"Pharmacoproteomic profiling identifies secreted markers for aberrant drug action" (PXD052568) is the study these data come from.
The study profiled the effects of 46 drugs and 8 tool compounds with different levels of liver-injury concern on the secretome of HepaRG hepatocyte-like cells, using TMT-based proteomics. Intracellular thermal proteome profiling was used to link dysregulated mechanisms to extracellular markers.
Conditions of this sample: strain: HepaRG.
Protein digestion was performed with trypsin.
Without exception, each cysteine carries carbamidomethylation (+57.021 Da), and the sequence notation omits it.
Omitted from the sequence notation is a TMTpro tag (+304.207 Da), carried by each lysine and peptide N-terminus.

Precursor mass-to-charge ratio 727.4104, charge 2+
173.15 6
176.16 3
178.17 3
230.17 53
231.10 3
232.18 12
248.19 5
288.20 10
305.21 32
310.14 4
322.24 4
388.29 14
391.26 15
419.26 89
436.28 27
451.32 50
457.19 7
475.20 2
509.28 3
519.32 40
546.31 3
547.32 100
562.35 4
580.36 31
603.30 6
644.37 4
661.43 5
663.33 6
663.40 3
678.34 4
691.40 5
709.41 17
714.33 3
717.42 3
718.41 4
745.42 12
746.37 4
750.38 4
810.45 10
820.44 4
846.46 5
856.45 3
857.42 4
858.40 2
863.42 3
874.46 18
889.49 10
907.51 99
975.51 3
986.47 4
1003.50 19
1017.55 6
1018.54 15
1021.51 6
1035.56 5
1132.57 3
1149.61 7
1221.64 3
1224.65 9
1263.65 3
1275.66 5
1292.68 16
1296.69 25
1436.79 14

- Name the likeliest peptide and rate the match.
  NQPTEEK
Reliability: 0.99

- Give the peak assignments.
  * 547.32 = b2
* 907.51 = y5
* 419.26 = b1
* 451.32 = y1
* 519.32 = a2
* 305.21 = tag ion
* 580.36 = y2
* 1003.50 = b6
* 874.46 = b5
* 709.41 = y3
* 391.26 = a1
* 1018.54 = y6-NH3
* 745.42 = b4
* 810.45 = y4
* 889.49 = y5-H2O
* 457.19 = internal PTEE
* 1017.55 = y6-H2O
* 846.46 = a5
* 691.40 = y3-H2O
* 1035.56 = y6
* 644.37 = b3
* 562.35 = y2-H2O
* 718.41 = precursor-H2O++
* 986.47 = b6-NH3
* 717.42 = a4
* 509.28 = y6-H2O++
* 975.51 = a6
* 231.10 = internal TE
* 856.45 = b5-H2O

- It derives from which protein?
  N(4)-(beta-N-acetylglucosaminyl)-L-asparaginase (AGA, P20933), residues 336 to 342.

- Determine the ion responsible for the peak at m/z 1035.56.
  The identity of the m/z 1035.56 peak is y6: the last 6 residues (QPTEEK), charge 1+.

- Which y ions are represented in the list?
  y1, y2, y3, y4, y5 and y6.

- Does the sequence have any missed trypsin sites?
  No missed cleavages.